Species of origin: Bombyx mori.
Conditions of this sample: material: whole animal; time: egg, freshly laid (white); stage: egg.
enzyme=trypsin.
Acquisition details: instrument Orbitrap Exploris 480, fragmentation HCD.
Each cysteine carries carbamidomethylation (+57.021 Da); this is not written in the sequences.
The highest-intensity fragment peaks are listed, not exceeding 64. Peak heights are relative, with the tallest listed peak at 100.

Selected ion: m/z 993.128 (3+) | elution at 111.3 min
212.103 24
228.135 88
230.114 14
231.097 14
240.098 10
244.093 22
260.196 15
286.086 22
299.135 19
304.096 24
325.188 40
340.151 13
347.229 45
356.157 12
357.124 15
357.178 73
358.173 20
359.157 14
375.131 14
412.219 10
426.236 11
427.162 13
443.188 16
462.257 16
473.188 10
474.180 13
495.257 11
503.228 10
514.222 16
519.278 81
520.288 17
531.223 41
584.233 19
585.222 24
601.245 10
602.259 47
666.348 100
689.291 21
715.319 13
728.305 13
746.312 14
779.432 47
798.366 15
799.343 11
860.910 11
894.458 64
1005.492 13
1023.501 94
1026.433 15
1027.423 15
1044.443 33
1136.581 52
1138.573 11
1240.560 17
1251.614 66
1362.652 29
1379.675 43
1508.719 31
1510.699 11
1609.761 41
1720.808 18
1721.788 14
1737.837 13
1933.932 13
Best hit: no peptide assigned
Measured neutral mass: 2976.362 Da